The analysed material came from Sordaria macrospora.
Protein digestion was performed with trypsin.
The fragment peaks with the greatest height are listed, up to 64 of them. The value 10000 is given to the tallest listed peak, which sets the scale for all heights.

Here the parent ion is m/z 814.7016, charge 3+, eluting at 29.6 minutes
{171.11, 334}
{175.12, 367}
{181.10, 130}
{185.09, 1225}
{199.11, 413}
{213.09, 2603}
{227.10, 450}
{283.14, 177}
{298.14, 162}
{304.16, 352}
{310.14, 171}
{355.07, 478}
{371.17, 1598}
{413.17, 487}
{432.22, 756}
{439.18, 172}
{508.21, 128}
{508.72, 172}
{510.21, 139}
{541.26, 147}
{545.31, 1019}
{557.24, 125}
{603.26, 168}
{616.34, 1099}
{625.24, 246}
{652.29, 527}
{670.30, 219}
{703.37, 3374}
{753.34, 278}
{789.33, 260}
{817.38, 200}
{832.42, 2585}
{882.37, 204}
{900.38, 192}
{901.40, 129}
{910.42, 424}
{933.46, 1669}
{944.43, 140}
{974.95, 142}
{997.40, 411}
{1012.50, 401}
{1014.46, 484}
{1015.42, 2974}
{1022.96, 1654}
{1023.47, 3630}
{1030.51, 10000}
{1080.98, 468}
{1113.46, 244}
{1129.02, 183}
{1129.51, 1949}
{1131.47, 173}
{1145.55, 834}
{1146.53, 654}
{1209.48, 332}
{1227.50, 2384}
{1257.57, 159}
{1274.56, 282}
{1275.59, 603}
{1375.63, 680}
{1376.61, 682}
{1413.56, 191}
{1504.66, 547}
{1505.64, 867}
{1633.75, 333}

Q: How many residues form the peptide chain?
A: It contains 22 residues.

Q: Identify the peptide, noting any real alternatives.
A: NAPDPEADKETEDPTESAIQER [0.99]

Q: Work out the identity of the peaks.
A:
175.12,y1
304.16,y2
432.22,y3
545.31,y4
616.34,y5
703.37,y6
832.42,y7
933.46,y8
1030.51,y9
1145.55,y10
1375.63,y12
1504.66,y13
1022.96,y18^2
1129.02,y20^2
283.14,b3
1012.50,y9-18
1257.57,y11-17
901.40,y16-17^2
1014.46,y18-17^2
181.10,int PT-18
185.09,int PD-28
199.11,int PT
213.09,int PD
227.10,int PE
298.14,int PEA
310.14,int PDP
413.17,int DPEA
439.18,int PDPE
541.26,int PEADK
670.30,int PEADKE
1023.47,y18^2 iso1

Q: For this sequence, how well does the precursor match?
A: Error 0.0 ppm vs. calculated m/z 814.7016.

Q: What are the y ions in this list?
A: y1, y2, y3, y4, y5, y6, y7, y8, y9, y10, y12, y13, y18 and y20.

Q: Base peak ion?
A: The peak at m/z 1030.51 is y9: the last 9 residues (PTESAIQER), charge 1+.

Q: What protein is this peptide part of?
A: DUF1760-domain-containing protein (SMACR_06706, A0A8S8ZS71), residues 202 to 223.